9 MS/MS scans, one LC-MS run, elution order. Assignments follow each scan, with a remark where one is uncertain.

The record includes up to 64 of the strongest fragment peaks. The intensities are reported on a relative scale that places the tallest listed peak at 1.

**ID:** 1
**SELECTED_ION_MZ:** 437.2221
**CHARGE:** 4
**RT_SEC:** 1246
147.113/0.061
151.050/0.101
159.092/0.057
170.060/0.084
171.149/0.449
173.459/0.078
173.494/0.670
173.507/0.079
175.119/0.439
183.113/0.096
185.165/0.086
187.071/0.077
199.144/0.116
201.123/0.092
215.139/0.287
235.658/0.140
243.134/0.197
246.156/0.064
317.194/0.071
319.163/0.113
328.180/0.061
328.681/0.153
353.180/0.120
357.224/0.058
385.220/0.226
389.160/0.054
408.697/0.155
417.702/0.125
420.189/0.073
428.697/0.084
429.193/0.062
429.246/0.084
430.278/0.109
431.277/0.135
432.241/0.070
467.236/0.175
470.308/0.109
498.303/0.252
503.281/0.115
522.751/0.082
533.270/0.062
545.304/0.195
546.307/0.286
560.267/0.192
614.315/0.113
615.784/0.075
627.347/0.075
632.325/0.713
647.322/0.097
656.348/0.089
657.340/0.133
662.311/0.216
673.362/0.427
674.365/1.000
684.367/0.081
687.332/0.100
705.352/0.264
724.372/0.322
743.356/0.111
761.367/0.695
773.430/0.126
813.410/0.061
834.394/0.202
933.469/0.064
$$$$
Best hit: VRELEGEVESEQK[+58.0055]R
How sure: 0.50
Not ruled out: something unlisted (0.50)
Measured neutral mass: 1744.859 Da
Peaks accounted for: {"y1": 175.119, "y5": 705.352, "b4": 498.303, "b3": 385.220, "y6": 834.394, "y9++": 560.267, "y7++": 467.236, "y6-H2O++": 408.697, "y6++": 417.702, "y5++": 353.180, "a4": 470.308, "y8-H2O++": 522.751, "b6": 684.367, "b5": 627.347, "y10-H2O++": 615.784, "y7": 933.469, "b7": 813.410, "a3": 357.224}

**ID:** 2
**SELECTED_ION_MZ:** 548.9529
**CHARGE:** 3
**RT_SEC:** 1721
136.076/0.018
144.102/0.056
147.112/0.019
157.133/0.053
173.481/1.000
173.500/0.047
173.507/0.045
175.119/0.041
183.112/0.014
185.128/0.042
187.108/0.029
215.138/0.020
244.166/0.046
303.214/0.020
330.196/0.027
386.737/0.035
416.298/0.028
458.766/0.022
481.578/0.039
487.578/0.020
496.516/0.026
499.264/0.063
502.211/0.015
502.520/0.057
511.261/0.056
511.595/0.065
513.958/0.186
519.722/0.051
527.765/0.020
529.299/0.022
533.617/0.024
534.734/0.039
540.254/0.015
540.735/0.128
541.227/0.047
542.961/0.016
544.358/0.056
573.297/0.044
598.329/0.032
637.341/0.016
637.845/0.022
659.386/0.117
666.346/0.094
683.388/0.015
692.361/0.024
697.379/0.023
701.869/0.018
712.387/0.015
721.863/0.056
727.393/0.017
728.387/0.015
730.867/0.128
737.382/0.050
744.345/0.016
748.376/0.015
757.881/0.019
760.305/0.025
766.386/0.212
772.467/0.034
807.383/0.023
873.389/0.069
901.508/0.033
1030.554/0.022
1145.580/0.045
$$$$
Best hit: IAEK[+58.0055]DEEIDQLKR
How sure: 0.75
Not ruled out: something unlisted (0.25)
Measured neutral mass: 1643.837 Da
Peaks accounted for: {"y12++": 766.386, "y11++": 730.867, "y5": 659.386, "y10++": 666.346, "b7": 873.389, "y12+++ isotope": 511.595, "y4": 544.358, "y12+++": 511.261, "y11-H2O++": 721.863, "a2": 157.133, "y9": 1145.580, "y9++": 573.297, "b2": 185.128, "y1": 175.119, "y6++": 386.737, "y6": 772.467, "y7": 901.508, "y3": 416.298, "y5++": 330.196, "y8": 1030.554, "y11+++": 487.578, "y2": 303.214, "y12-NH3++": 757.881, "b6": 744.345, "int AEK[+58.0055]D": 502.211}

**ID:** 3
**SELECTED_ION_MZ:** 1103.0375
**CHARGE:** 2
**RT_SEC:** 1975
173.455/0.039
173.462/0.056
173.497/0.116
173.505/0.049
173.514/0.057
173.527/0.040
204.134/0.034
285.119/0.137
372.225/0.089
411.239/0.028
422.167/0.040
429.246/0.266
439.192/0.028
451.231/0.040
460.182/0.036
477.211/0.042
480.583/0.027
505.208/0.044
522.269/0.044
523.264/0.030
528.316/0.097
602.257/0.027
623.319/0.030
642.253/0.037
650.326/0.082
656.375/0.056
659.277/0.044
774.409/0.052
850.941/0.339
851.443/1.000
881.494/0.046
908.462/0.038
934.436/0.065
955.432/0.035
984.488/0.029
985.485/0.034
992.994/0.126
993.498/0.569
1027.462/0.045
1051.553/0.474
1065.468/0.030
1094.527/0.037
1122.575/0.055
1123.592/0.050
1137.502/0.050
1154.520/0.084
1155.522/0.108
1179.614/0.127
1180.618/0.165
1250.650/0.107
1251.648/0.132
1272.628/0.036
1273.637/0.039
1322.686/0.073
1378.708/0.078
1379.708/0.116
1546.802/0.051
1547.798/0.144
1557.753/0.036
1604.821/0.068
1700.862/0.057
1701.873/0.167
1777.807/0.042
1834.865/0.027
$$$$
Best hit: GYP[+15.9949]GNPGPAGAAGAP[+15.9949]GPQGAVGPAGK
How sure: 0.70
Not ruled out: something unlisted (0.30)
Measured neutral mass: 2204.060 Da
Peaks accounted for: {"y12": 1051.553, "y21++": 850.941, "y5": 429.246, "y14 isotope": 1180.618, "int P[+15.9949]GN": 285.119, "y15 isotope": 1251.648, "y14": 1179.614, "y24++": 992.994, "y17 isotope": 1379.708, "b14 isotope": 1155.522, "y15": 1250.650, "y6": 528.316, "y4": 372.225, "b14": 1154.520, "y17": 1378.708, "y21": 1700.862, "y8": 656.375, "y19": 1546.802, "b14-NH3": 1137.502, "y10": 881.494, "b7": 659.277, "b5": 505.208, "a5": 477.211, "int PGPAGA": 451.231, "precursor-NH3++": 1094.527, "b7-NH3": 642.253, "b11": 955.432, "y2": 204.134, "b13-H2O": 1065.468, "y24-NH3++": 984.488, "int P[+15.9949]GNPG": 439.192, "b6": 602.257}

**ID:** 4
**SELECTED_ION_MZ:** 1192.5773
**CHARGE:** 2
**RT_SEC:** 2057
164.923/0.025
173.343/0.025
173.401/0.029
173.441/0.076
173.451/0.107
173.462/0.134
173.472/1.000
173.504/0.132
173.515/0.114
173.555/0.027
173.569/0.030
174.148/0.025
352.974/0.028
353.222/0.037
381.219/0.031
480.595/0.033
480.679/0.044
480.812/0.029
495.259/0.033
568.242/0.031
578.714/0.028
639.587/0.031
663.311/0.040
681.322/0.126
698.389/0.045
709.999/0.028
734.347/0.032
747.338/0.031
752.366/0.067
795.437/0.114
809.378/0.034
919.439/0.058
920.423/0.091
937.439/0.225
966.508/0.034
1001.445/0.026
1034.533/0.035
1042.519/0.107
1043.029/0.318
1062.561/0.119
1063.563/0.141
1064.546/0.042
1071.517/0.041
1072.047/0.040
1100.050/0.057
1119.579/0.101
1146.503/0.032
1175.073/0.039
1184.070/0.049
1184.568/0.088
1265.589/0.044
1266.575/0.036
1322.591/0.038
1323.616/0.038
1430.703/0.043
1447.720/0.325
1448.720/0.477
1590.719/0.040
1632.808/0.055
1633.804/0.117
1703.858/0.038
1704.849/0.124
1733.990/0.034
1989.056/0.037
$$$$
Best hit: GEGGPP[+15.9949]GIAGQP[+15.9949]GGTGPP[+15.9949]GPP[+15.9949]GPQGVK
How sure: 0.30
Not ruled out: something unlisted (0.70)
Measured neutral mass: 2383.140 Da
Peaks accounted for: {"y16 isotope": 1448.720, "y16": 1447.720, "b11": 937.439, "y11 isotope": 1063.563, "b8": 681.322, "y11": 1062.561, "y8": 795.437, "y23++": 1042.519, "y12": 1119.579, "b11-NH3": 920.423, "precursor-NH3++ isotope": 1184.568, "b9": 752.366, "b11-H2O": 919.439, "y18": 1632.808, "precursor-NH3++": 1184.070, "y7": 698.389, "b15": 1265.589, "y16-NH3": 1430.703, "b8-H2O": 663.311, "b16": 1322.591, "y19": 1703.858, "b10": 809.378, "b14-H2O": 1146.503, "b9-H2O": 734.347, "b7": 568.242}

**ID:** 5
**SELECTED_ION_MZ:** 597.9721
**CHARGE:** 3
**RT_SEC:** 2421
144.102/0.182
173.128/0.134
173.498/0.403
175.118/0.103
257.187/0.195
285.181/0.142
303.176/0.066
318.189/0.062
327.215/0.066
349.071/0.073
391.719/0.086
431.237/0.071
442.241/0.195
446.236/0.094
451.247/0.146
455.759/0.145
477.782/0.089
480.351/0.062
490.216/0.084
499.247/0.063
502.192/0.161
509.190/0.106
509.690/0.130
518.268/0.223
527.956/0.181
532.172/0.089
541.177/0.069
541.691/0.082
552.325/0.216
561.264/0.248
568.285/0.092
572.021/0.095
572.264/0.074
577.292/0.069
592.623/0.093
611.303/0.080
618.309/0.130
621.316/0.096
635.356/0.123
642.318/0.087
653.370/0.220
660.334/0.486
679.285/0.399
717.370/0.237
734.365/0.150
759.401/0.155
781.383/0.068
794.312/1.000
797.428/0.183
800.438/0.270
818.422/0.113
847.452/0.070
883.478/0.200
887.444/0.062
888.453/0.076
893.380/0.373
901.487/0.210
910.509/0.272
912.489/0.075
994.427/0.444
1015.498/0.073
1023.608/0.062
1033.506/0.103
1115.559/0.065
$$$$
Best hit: FAHYVVTSQVVN[+0.9840]NANK
How sure: 0.90
Calculated monoisotopic mass: 1790.8951 Da; Precursor mass error: -0.4 ppm; Bonds covered: 8 of 15; Measured neutral mass: 1790.894 Da
Peaks accounted for: {"y6": 660.334, "y5": 561.264, "b6": 717.370, "y7": 759.401, "b5": 618.309, "b7": 818.422, "b9": 1033.506, "y4": 446.236, "b9-H2O": 1015.498, "b10-NH3": 1115.559, "y8": 887.444}

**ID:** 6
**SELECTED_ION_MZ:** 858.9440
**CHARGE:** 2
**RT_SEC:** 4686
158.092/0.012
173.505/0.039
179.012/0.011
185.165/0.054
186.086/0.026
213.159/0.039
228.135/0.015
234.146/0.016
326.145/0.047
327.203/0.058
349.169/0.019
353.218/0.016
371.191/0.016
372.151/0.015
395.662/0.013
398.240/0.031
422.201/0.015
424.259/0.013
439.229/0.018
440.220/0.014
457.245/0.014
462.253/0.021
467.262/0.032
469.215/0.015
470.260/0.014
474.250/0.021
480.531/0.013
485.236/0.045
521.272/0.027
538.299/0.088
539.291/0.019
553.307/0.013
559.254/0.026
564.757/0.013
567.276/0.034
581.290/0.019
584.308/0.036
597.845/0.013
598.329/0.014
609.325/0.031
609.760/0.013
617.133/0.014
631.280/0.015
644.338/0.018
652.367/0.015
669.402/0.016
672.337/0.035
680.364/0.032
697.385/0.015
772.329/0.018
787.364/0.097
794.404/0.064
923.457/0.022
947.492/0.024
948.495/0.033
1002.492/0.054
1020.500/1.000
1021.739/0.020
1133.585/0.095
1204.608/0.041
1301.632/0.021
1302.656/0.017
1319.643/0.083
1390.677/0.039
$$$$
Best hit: VLNAS[+27.9949]AIPEGQFIDSK
How sure: 0.90
Calculated monoisotopic mass: 1715.8730 Da; Precursor mass error: +0.3 ppm; Bonds covered: 12 of 15; Measured neutral mass: 1715.873 Da
Peaks accounted for: {"y9": 1020.500, "y10": 1133.585, "y12": 1319.643, "y7": 794.404, "b3": 327.203, "a2": 185.165, "y9-H2O": 1002.492, "y11": 1204.608, "b2": 213.159, "y13": 1390.677, "b6": 584.308, "int PEGQFI": 672.337, "b6-NH3": 567.276, "b7-NH3": 680.364, "b4": 398.240, "y5": 609.325, "int PEGQF": 559.254, "int NA": 186.086, "y8": 923.457, "y12-H2O": 1301.632, "y4": 462.253, "y3": 349.169, "y2": 234.146, "int AS[+27.9949]AI": 371.191, "int LN": 228.135, "int NAS[+27.9949]A": 372.151, "b7": 697.385, "int NA-CO": 158.092}

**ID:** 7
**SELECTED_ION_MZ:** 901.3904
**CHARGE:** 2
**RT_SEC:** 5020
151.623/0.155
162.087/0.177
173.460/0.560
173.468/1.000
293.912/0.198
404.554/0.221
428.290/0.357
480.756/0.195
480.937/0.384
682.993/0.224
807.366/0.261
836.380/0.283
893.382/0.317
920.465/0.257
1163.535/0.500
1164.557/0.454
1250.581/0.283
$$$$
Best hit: MTN[+0.9840]GFSGADLTEIC[+58.0055]QR
How sure: 0.85
Not ruled out: something unlisted (0.15)
Calculated monoisotopic mass: 1800.7658 Da; Precursor mass error: +0.2 ppm; Bonds covered: 4 of 15; Measured neutral mass: 1800.766 Da
Peaks accounted for: {"y10": 1163.535, "y11": 1250.581, "y6": 807.366, "y7": 920.465}

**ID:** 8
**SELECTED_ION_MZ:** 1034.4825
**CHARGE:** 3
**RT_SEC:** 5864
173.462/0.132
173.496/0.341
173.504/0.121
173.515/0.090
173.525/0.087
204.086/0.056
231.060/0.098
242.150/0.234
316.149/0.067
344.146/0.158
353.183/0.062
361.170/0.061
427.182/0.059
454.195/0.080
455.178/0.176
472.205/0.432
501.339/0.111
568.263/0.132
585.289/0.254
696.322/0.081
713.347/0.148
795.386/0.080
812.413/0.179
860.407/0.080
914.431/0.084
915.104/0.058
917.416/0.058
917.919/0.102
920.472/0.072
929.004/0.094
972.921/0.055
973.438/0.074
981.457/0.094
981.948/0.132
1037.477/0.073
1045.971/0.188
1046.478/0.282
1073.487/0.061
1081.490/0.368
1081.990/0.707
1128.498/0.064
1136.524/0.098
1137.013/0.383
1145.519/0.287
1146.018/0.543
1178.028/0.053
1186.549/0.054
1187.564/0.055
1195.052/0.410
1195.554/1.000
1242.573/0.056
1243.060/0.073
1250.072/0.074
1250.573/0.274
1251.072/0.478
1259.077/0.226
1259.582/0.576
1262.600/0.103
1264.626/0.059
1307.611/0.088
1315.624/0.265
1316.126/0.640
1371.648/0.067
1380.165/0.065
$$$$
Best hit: N[+0.9840]DLQLQVQAEQDNLNDAEERC[+58.0055]DQLIK
How sure: 0.85
Not ruled out: something unlisted (0.15)
Calculated monoisotopic mass: 3100.4255 Da; Precursor mass error: +0.1 ppm; Bonds covered: 12 of 25; Measured neutral mass: 3100.426 Da
Peaks accounted for: {"y20++ isotope": 1195.554, "y18++ isotope": 1081.990, "y22++ isotope": 1316.126, "y21++ isotope": 1259.582, "y19++ isotope": 1146.018, "y21-NH3++ isotope": 1251.072, "b4": 472.205, "y20++": 1195.052, "y19-NH3++": 1137.013, "y18++": 1081.490, "y19++": 1145.519, "y17++ isotope": 1046.478, "y21-NH3++": 1250.573, "y22++": 1315.624, "b5": 585.289, "int LQ": 242.150, "y21++": 1259.077, "y17++": 1045.971, "b7": 812.413, "b4-NH3": 455.178, "b3": 344.146, "b6": 713.347, "b5-NH3": 568.263, "y4": 501.339, "y10": 1262.600, "y15++ isotope": 917.919, "b2": 231.060, "y19-H2O++": 1136.524, "y16++": 981.457, "b6-NH3": 696.322, "b7-NH3": 795.386, "b4-H2O": 454.195, "y21-H2O++": 1250.072, "a3": 316.149, "y15++": 917.416, "y20-NH3++": 1186.549}

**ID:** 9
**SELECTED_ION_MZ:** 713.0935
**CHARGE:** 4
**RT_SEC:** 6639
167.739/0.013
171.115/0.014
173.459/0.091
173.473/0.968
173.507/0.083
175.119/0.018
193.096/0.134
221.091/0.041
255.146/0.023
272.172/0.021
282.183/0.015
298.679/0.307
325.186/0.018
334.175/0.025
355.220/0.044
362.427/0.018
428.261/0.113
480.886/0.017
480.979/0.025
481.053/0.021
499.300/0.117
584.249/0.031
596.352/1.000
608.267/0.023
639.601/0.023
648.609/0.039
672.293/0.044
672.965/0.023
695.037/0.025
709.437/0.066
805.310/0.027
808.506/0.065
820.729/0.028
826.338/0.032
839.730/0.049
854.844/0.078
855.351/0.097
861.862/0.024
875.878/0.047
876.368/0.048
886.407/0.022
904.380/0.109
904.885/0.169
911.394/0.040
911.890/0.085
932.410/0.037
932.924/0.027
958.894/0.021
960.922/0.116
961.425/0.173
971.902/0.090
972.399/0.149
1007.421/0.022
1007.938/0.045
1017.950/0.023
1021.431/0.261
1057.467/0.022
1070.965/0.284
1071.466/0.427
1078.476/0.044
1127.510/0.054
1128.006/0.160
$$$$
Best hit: GYLGPEQLPDC[+58.0055]LKGC[+58.0055]DVVVIPAGVPR + a calcium ion in place of two protons (+37.947 Da) (site open)
How sure: 0.40
Not ruled out: something unlisted (0.60)
Measured neutral mass: 2848.345 Da
Peaks accounted for: {"y6": 596.352, "b19++ isotope": 1071.466, "y6++": 298.679, "b19++": 1070.965, "b18++": 1021.431, "b17++ isotope": 972.399, "a2": 193.096, "y5": 499.300, "y4": 428.261, "b17++": 971.902, "y7": 709.437, "y8": 808.506, "b20++": 1127.510, "y7++": 355.220, "b2": 221.091, "b3": 334.175, "y2-NH3": 255.146, "y2": 272.172, "y1": 175.119, "int PAGV": 325.186, "int IPA": 282.183, "int LG": 171.115}

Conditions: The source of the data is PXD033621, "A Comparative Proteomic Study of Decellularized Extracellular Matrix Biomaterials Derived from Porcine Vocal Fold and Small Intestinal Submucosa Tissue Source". The sample material stems from Sus scrofa. Experimental condition: material: vocal fold; treatment: native (not decellularized). Digested with trypsin. MS/MS acquired on Orbitrap Fusion.